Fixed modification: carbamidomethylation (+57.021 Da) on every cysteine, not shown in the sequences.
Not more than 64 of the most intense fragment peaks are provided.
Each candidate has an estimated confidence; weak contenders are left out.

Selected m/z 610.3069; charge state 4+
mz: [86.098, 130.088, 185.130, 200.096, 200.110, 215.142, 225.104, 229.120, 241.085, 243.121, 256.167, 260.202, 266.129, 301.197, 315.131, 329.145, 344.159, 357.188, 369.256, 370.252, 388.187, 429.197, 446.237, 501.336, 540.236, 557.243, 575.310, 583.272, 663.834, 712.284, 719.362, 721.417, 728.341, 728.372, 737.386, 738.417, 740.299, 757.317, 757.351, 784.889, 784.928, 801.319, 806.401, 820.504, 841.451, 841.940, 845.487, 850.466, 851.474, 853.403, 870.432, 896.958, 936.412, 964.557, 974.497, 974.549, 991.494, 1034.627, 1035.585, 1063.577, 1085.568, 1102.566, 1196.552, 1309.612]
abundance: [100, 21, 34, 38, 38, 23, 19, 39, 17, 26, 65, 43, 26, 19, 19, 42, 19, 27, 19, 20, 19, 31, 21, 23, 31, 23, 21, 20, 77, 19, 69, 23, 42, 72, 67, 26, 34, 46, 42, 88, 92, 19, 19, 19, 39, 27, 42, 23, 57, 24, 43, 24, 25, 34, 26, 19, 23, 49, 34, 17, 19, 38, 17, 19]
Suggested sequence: AQEVEAELLESHQEETNQLLK (high)
Modifications: none
Molecular formula: C103H168N28O40
Error: +0.5 ppm
Explained intensity: 41%
Bond coverage: 9 of 20
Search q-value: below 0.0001
From protein: Golgin subfamily A member 4 (GOLGA4, Q13439)
Location: 2023-2043
Protein's organism: Homo sapiens
Neutral mass: 2437.198 Da
Order not fixed by the main ion series: A1-E3, V4-E7, L9-E10, S11-H12, E15-N17, Q18-L19, L20-K21
Marked peaks: y2+ 260.20; y4+ 501.34; y7+ 845.49; y8+ 974.50; y9+ 1102.57; y11++ 663.83; y13++ 784.89; y14++ 841.45; b3+ 329.15; b7+ 757.35; b8+ 870.43; y1-NH3+ 130.09; y9-NH3+ 1085.57; y11-NH3+ 1309.61; y12-H2O++ 719.36; y15-H2O++ 896.96; b5-NH3+ 540.24; b7-NH3+ 740.30; b8-NH3+ 853.40; internal TNQ 344.16; internal EVEA 429.20; L/I immonium 86.10

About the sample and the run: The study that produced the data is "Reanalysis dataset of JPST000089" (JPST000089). Taxonomy: Homo sapiens. Conditions of this sample: strain: TIG-120; material: dermal fibroblast cells. The peptides result from digestion with trypsin. Run on TripleTOF 5600.